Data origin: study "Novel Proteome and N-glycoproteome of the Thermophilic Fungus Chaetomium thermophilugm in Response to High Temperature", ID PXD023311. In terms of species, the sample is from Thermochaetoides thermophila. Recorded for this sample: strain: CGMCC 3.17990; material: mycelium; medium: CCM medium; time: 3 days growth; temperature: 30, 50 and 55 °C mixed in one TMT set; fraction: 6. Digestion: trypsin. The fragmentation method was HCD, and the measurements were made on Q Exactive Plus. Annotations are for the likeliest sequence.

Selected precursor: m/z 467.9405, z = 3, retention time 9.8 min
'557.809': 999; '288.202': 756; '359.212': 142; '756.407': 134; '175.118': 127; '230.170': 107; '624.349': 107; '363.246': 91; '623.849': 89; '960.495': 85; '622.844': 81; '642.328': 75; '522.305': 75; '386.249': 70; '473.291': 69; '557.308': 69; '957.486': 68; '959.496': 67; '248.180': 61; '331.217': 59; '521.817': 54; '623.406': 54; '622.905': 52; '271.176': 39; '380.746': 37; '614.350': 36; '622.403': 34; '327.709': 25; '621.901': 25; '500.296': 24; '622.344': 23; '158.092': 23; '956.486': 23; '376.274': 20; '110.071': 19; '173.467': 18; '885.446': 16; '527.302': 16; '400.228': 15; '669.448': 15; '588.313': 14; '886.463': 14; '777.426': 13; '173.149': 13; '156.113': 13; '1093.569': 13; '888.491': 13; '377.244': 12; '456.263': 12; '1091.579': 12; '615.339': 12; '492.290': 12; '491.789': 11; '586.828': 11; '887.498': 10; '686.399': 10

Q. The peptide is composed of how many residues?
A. 8 amino acid residues.

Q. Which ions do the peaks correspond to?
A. 175.118 y1 +R | 288.202 y2 +I | 380.746 y4^2 +K(+229.16)D | 522.305 y7^2 +PAD | 359.212 b1 +(+229.16)-E | 456.263 b2 +P | 527.302 b3 +A | 642.328 b4 +D | 500.296 b5^2 +K(+229.16) | 557.809 b6^2 +D | 614.350 b7^2 +I | 158.092 y1-17 | 271.176 y2-17 | 331.217 a1 | 473.291 int(DK(+229.16)) | 588.313 int(DK(+229.16)D) | 756.407 int(PADK(+229.16)D) | 230.170 whole tag

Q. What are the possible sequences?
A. (+229.16)-EPADK(+229.16)DIR
How sure: very strong

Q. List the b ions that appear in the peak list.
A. b1, b2, b3, b4, b5, b6 and b7.